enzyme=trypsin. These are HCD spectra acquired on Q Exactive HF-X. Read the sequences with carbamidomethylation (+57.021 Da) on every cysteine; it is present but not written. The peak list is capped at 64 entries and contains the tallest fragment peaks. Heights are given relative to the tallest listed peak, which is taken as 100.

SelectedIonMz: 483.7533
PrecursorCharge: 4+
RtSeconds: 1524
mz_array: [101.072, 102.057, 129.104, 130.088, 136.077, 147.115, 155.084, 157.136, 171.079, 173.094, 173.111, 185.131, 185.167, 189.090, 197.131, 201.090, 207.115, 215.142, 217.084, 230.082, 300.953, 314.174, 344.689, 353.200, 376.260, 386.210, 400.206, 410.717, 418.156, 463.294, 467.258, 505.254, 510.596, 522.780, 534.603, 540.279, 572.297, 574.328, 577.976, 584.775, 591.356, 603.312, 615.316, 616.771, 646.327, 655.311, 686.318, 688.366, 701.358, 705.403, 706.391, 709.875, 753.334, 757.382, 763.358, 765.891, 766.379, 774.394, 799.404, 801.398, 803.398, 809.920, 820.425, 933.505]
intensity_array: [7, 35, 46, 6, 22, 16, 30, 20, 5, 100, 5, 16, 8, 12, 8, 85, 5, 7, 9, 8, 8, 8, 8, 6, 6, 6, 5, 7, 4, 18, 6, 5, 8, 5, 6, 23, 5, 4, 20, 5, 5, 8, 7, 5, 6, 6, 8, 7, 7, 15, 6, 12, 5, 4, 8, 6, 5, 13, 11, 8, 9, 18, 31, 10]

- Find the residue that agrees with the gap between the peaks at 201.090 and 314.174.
  gap=113.084; residue=leucine or isoleucine (L/I); residue mass=113.084

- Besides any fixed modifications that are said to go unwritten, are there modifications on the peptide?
  The answer is no.

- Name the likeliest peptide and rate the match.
  AELAEKDNQLDNQSTKK
Conf.: 99%

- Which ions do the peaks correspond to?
  147.115 is y1, 376.260 is y3, 463.294 is y4, 591.356 is y5, 705.403 is y6, 353.200 is y6++, 820.425 is y7, 410.717 is y7++, 933.505 is y8, 467.258 is y8++, 709.875 is y12++, 774.394 is y13++, 809.920 is y14++, 540.279 is y14+++, 577.976 is y15+++, 201.090 is b2, 314.174 is b3, 757.382 is b7, 129.104 is y1-H2O, 130.088 is y1-NH3, 574.328 is y5-NH3, 688.366 is y6-NH3, 344.689 is y6-NH3++, 803.398 is y7-NH3, 522.780 is y9-NH3++, 701.358 is y12-NH3++, 765.891 is y13-NH3++, 801.398 is y14-NH3++, 173.094 is a2, 157.136 is LA-CO internal, 171.079 is ST-H2O internal, 185.131 is LA internal, 189.090 is ST internal, 230.082 is DN internal, 101.072 is imm. Q, 102.057 is imm. E

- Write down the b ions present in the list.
  b2, b3 and b7.

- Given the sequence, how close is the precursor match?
  From the calculated m/z, 483.7472, an error of +12.7 ppm follows.

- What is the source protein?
  Uncharacterized protein (RAK27_03275, A0AAW9JSW1, Carnobacterium maltaromaticum), residues 107 to 123.

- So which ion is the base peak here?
  What appears at m/z 173.094 is a2, namely the first 2 residues (AE), charge 1+, minus CO.